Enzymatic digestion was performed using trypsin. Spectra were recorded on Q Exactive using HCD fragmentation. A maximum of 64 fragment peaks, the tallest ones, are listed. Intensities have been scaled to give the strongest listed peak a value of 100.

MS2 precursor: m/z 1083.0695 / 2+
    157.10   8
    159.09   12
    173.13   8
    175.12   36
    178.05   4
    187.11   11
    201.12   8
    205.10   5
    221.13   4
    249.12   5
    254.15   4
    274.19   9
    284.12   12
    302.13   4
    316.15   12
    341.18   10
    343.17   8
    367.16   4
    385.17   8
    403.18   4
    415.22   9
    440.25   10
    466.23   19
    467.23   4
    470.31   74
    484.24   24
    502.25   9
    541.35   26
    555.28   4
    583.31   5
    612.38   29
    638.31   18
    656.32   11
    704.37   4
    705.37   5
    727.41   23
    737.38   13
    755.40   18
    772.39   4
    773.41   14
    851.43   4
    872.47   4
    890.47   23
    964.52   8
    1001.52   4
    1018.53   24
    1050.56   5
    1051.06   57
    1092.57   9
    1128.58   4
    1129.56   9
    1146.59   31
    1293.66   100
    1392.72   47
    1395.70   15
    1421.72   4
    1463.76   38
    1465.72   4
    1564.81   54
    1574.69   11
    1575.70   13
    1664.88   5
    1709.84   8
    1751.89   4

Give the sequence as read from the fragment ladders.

The 2+ precursor at m/z 1083.0695 corresponds to a neutral mass of 2164.124 Da.

Series: y; read from: C-terminus; start: water plus a proton (19.018):
y1 175.12: +156.10 = R
y2 274.19: +99.07 = V
y4 470.31: +196.12 = possibly P + V (order not shown)
y5 541.35: +71.04 = A
y6 612.38: +71.03 = A
y7 727.41: +115.03 = D
y8 890.47: +163.06 = Y
y9 1018.53: +128.06 = Q
y10 1146.59: +128.06 = Q
y11 1293.66: +147.07 = F
y12 1392.72: +99.06 = V
y13 1463.76: +71.04 = A
y14 1564.81: +101.05 = T
How far from the last y ion to MH+? 600.32 = residues left unassigned

b series | from N-terminus | start H+ (1.007):
b2 187.11: +186.10 = possibly S + V (order not shown)
b4 415.22: +228.11 = possibly D + L/I, or E + V, or M + P (order not shown)
b5 502.25: +87.03 = S
b(n) 773.41: +271.16 = residues left unassigned
b(n) 872.47: +99.06 = V

The complement of y 1564.81 lies 99.08 from b 502.25: V

Reading, N- to C-terminus: <186.10><228.11>SVTAVFQQYDAA<196.12>VR (unresolved stretches are given as masses).

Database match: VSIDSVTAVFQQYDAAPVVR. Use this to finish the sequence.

The gap of 186.10 is VS, calculated 186.100.
The gap of 228.11 is ID, calculated 228.111.
The gap of 196.12 is PV, calculated 196.121.
Calculated mass 2164.116 Da; observed 2164.124 Da.

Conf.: firm
Labelled peaks:
173.13 → internal-SI-CO
175.12 → y1
187.11 → b2
201.12 → internal-SI
274.19 → y2
284.12 → internal-DSV-H2O
302.13 → internal-DSV
316.15 → internal-SID
403.18 → internal-SIDS
415.22 → b4
470.31 → y4
484.24 → b5-H2O
502.25 → b5
541.35 → y5
583.31 → b6-H2O
612.38 → y6
727.41 → y7
755.40 → b8-H2O
773.41 → b8
872.47 → b9
890.47 → y8
1018.53 → y9
1128.58 → y10-H2O
1129.56 → y10-NH3
1146.59 → y10
1293.66 → y11
1392.72 → y12
1463.76 → y13
1564.81 → y14